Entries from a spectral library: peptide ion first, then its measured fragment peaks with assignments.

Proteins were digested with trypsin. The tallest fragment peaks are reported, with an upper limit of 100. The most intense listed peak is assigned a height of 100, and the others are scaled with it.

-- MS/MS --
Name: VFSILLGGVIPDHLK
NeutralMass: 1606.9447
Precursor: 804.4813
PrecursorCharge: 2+
| Peak | mz | Intensity % | label |
| ----- | ----- | ----- | ----- |
| 1 | 102.054 | 1.3 |  |
| 2 | 110.071 | 2.0 | imm H |
| 3 | 116.070 | 1.2 |  |
| 4 | 120.080 | 9.7 | imm F |
| 5 | 130.080 | 3.0 |  |
| 6 | 136.075 | 7.0 |  |
| 7 | 143.087 | 2.2 |  |
| 8 | 147.112 | 3.8 | y(1) |
| 9 | 159.088 | 3.9 |  |
| 10 | 173.129 | 5.4 |  |
| 11 | 175.112 | 1.3 |  |
| 12 | 187.118 | 3.7 |  |
| 13 | 199.167 | 3.6 |  |
| 14 | 201.123 | 6.3 |  |
| 15 | 204.133 | 1.4 |  |
| 16 | 215.122 | 2.6 |  |
| 17 | 219.149 | 9.6 | a(2) |
| 18 | 227.175 | 4.3 |  |
| 19 | 233.164 | 1.4 |  |
| 20 | 235.113 | 3.6 |  |
| 21 | 244.140 | 1.8 |  |
| 22 | 247.144 | 12.9 | b(2) |
| 23 | 251.150 | 2.0 |  |
| 24 | 263.139 | 1.4 |  |
| 25 | 279.124 | 1.3 |  |
| 26 | 282.164 | 1.4 |  |
| 27 | 296.196 | 2.4 | int. SIL-H2O |
| 28 | 305.181 | 2.1 |  |
| 29 | 314.207 | 7.2 | int. SIL |
| 30 | 316.166 | 21.2 | b(3)-H2O |
| 31 | 330.181 | 7.0 | int. FSI-H2O |
| 32 | 334.177 | 19.7 | b(3) |
| 33 | 348.192 | 3.5 | int. FSI |
| 34 | 350.143 | 3.1 |  |
| 35 | 373.148 | 3.6 |  |
| 36 | 395.266 | 3.5 |  |
| 37 | 397.256 | 11.4 | y(3) |
| 38 | 401.246 | 5.9 |  |
| 39 | 405.192 | 3.7 |  |
| 40 | 409.283 | 3.8 |  |
| 41 | 413.276 | 3.4 |  |
| 42 | 419.267 | 5.0 |  |
| 43 | 423.200 | 3.8 |  |
| 44 | 429.250 | 18.6 | b(4)-H2O |
| 45 | 435.183 | 5.2 |  |
| 46 | 443.258 | 2.8 |  |
| 47 | 447.254 | 9.2 |  |
| 48 | 451.205 | 2.5 |  |
| 49 | 461.276 | 9.8 | int. FSIL |
| 50 | 463.230 | 4.9 | int. IPDH |
| 51 | 473.244 | 2.4 |  |
| 52 | 479.175 | 3.2 |  |
| 53 | 515.331 | 3.7 |  |
| 54 | 532.349 | 6.0 | a(5) |
| 55 | 542.333 | 9.3 | b(5)-H2O |
| 56 | 560.344 | 8.7 | b(5) |
| 57 | 574.348 | 2.6 |  |
| 58 | 589.266 | 2.9 |  |
| 59 | 591.316 | 7.5 |  |
| 60 | 601.299 | 10.0 |  |
| 61 | 609.336 | 59.6 | y(5) |
| 62 | 617.300 | 3.8 |  |
| 63 | 619.311 | 5.8 |  |
| 64 | 621.307 | 13.4 |  |
| 65 | 631.288 | 9.5 |  |
| 66 | 635.266 | 17.9 |  |
| 67 | 639.315 | 20.8 |  |
| 68 | 649.299 | 28.9 |  |
| 69 | 653.272 | 5.5 |  |
| 70 | 657.325 | 13.4 |  |
| 71 | 667.311 | 55.8 |  |
| 72 | 677.296 | 21.9 |  |
| 73 | 685.322 | 52.2 |  |
| 74 | 695.305 | 49.5 |  |
| 75 | 703.328 | 14.0 |  |
| 76 | 705.281 | 7.3 |  |
| 77 | 713.316 | 71.1 |  |
| 78 | 723.303 | 20.4 |  |
| 79 | 731.327 | 25.5 |  |
| 80 | 741.314 | 38.1 |  |
| 81 | 759.323 | 22.8 |  |
| 82 | 787.321 | 8.1 |  |
| 83 | 789.426 | 9.1 |  |
| 84 | 819.442 | 9.1 |  |
| 85 | 821.494 | 4.7 | y(7) |
| 86 | 878.510 | 22.9 | y(8) |
| 87 | 902.509 | 4.0 |  |
| 88 | 935.531 | 100.0 | y(9) |
| 89 | 954.550 | 2.5 |  |
| 90 | 1033.565 | 3.6 |  |
| 91 | 1048.616 | 60.2 | y(10) |
| 92 | 1090.578 | 2.6 |  |
| 93 | 1134.612 | 4.1 |  |
| 94 | 1161.700 | 38.4 | y(11) |
| 95 | 1274.777 | 3.7 | y(12) |
| 96 | 1361.808 | 12.2 | y(13) |
Assignment confidence: 99%

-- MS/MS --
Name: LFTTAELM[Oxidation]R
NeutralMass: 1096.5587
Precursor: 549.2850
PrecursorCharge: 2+
| Peak | mz | Intensity % | label |
| ----- | ----- | ----- | ----- |
| 1 | 103.127 | 8.0 |  |
| 2 | 120.081 | 68.9 | imm F |
| 3 | 127.087 | 3.5 |  |
| 4 | 129.100 | 100.0 |  |
| 5 | 136.075 | 11.2 |  |
| 6 | 143.101 | 6.6 |  |
| 7 | 147.109 | 21.3 |  |
| 8 | 156.122 | 8.0 |  |
| 9 | 159.087 | 6.0 |  |
| 10 | 162.092 | 3.5 |  |
| 11 | 169.121 | 4.6 |  |
| 12 | 171.114 | 4.5 |  |
| 13 | 174.159 | 34.2 |  |
| 14 | 175.116 | 10.1 | y(1) |
| 15 | 183.137 | 5.3 |  |
| 16 | 185.140 | 11.5 |  |
| 17 | 187.107 | 14.3 |  |
| 18 | 199.110 | 5.4 |  |
| 19 | 201.113 | 6.6 |  |
| 20 | 201.135 | 10.0 |  |
| 21 | 203.103 | 2.5 |  |
| 22 | 207.113 | 37.0 |  |
| 23 | 209.092 | 3.8 |  |
| 24 | 213.117 | 6.2 |  |
| 25 | 215.117 | 6.5 |  |
| 26 | 217.106 | 3.7 |  |
| 27 | 219.136 | 16.4 |  |
| 28 | 219.151 | 2.8 |  |
| 29 | 226.115 | 14.5 |  |
| 30 | 229.153 | 29.2 |  |
| 31 | 231.113 | 3.2 |  |
| 32 | 231.133 | 5.0 |  |
| 33 | 233.164 | 45.0 | a(2) |
| 34 | 235.104 | 4.9 |  |
| 35 | 241.086 | 6.4 |  |
| 36 | 244.120 | 11.0 |  |
| 37 | 249.124 | 3.3 |  |
| 38 | 251.093 | 4.6 |  |
| 39 | 261.160 | 14.8 | b(2) |
| 40 | 327.216 | 4.0 |  |
| 41 | 344.178 | 4.1 |  |
| 42 | 350.138 | 2.9 |  |
| 43 | 369.160 | 6.3 |  |
| 44 | 435.237 | 5.4 | y(3) |
| 45 | 443.242 | 4.7 |  |
| 46 | 500.290 | 6.6 |  |
| 47 | 511.293 | 5.5 |  |
| 48 | 564.282 | 10.2 | y(4) |
| 49 | 571.323 | 11.7 | y(5)-CH4SO |
| 50 | 635.319 | 17.0 | y(5) |
| 51 | 672.370 | 17.4 | y(6)-CH4SO |
| 52 | 736.366 | 22.3 | y(6) |
| 53 | 755.404 | 5.4 |  |
| 54 | 773.414 | 78.1 | y(7)-CH4SO |
| 55 | 837.415 | 39.6 | y(7) |
| 56 | 847.413 | 6.0 |  |
| 57 | 850.430 | 6.2 |  |
| 58 | 875.506 | 12.3 |  |
| 59 | 885.480 | 7.3 |  |
| 60 | 920.490 | 9.0 | y(8)-CH4SO |
| 61 | 946.558 | 7.8 |  |
| 62 | 957.488 | 32.4 |  |
| 63 | 979.517 | 4.4 |  |
| 64 | 984.493 | 6.0 |  |
| 65 | 1027.566 | 8.0 |  |
| 66 | 1079.580 | 7.0 |  |
Assignment confidence: 99%

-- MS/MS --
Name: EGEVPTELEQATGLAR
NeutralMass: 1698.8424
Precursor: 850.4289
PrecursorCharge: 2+
| Peak | mz | Intensity % | label |
| ----- | ----- | ----- | ----- |
| 1 | 103.128 | 3.5 |  |
| 2 | 110.071 | 1.3 |  |
| 3 | 120.080 | 1.3 |  |
| 4 | 129.102 | 43.6 |  |
| 5 | 136.074 | 1.2 |  |
| 6 | 147.109 | 2.6 |  |
| 7 | 156.149 | 5.2 |  |
| 8 | 159.085 | 1.1 |  |
| 9 | 169.066 | 6.3 |  |
| 10 | 171.119 | 3.3 |  |
| 11 | 174.160 | 37.3 |  |
| 12 | 181.097 | 1.5 |  |
| 13 | 183.115 | 3.4 |  |
| 14 | 187.074 | 5.2 | b(2) |
| 15 | 199.110 | 4.7 |  |
| 16 | 201.124 | 1.2 | int. EV-CO |
| 17 | 229.120 | 3.1 | int. EV |
| 18 | 246.160 | 2.1 | y(2) |
| 19 | 270.109 | 5.8 |  |
| 20 | 288.119 | 1.6 | a(3) |
| 21 | 298.104 | 14.1 | b(3)-H2O |
| 22 | 310.138 | 3.6 |  |
| 23 | 316.114 | 29.2 | b(3) |
| 24 | 328.154 | 5.1 |  |
| 25 | 351.167 | 6.0 |  |
| 26 | 369.176 | 2.4 |  |
| 27 | 387.188 | 4.4 |  |
| 28 | 397.170 | 1.7 | b(4)-H2O |
| 29 | 413.211 | 2.2 |  |
| 30 | 416.254 | 3.8 |  |
| 31 | 430.171 | 1.0 |  |
| 32 | 441.236 | 3.2 | int. PTEL |
| 33 | 517.311 | 4.7 | y(5) |
| 34 | 570.276 | 3.4 | int. PTELE |
| 35 | 588.349 | 6.4 | y(6) |
| 36 | 605.303 | 1.4 |  |
| 37 | 664.338 | 2.4 |  |
| 38 | 669.304 | 1.3 |  |
| 39 | 707.344 | 1.1 |  |
| 40 | 713.360 | 3.5 |  |
| 41 | 716.411 | 11.2 | y(7) |
| 42 | 735.390 | 5.8 |  |
| 43 | 759.375 | 4.9 |  |
| 44 | 769.374 | 4.2 |  |
| 45 | 771.391 | 3.1 |  |
| 46 | 777.385 | 4.7 | y(15)-NH3(2+) |
| 47 | 788.868 | 8.2 |  |
| 48 | 797.872 | 12.1 |  |
| 49 | 806.878 | 10.2 |  |
| 50 | 827.419 | 2.8 |  |
| 51 | 845.448 | 17.0 | y(8) |
| 52 | 886.469 | 4.2 |  |
| 53 | 958.531 | 17.2 | y(9) |
| 54 | 999.497 | 1.3 |  |
| 55 | 1069.556 | 2.0 | y(10)-H2O |
| 56 | 1087.574 | 12.2 | y(10) |
| 57 | 1188.623 | 12.6 | y(11) |
| 58 | 1198.608 | 2.3 |  |
| 59 | 1241.645 | 1.3 |  |
| 60 | 1267.661 | 9.0 | y(12)-H2O |
| 61 | 1285.675 | 100.0 | y(12) |
| 62 | 1285.679 | 28.3 |  |
| 63 | 1357.658 | 1.4 |  |
| 64 | 1384.733 | 4.8 |  |
| 65 | 1384.749 | 2.3 | y(13) |
| 66 | 1391.667 | 2.6 |  |
| 67 | 1401.727 | 2.1 |  |
| 68 | 1409.704 | 3.5 |  |
| 69 | 1419.696 | 3.0 |  |
| 70 | 1437.701 | 3.5 |  |
| 71 | 1445.713 | 3.2 |  |
| 72 | 1454.699 | 4.4 | b(14) |
| 73 | 1461.740 | 3.7 |  |
| 74 | 1465.678 | 2.5 |  |
| 75 | 1472.693 | 3.1 |  |
| 76 | 1481.718 | 6.5 |  |
| 77 | 1497.757 | 3.3 |  |
| 78 | 1501.716 | 5.1 |  |
| 79 | 1507.738 | 2.9 | b(15)-H2O |
| 80 | 1511.715 | 3.2 |  |
| 81 | 1525.743 | 4.1 | b(15) |
| 82 | 1529.743 | 4.9 |  |
| 83 | 1544.728 | 3.0 |  |
| 84 | 1547.751 | 4.9 |  |
| 85 | 1557.744 | 4.5 |  |
| 86 | 1561.770 | 2.5 |  |
| 87 | 1600.790 | 2.1 |  |
| 88 | 1609.762 | 6.5 |  |
| 89 | 1617.774 | 3.7 |  |
| 90 | 1627.789 | 4.4 |  |
| 91 | 1629.799 | 13.3 |  |
| 92 | 1635.779 | 3.7 |  |
| 93 | 1645.770 | 6.5 |  |
| 94 | 1663.774 | 11.3 |  |
| 95 | 1681.794 | 9.4 |  |
| 96 | 2196.036 | 2.5 |  |
| 97 | 2232.031 | 1.9 |  |
Assignment confidence: 99%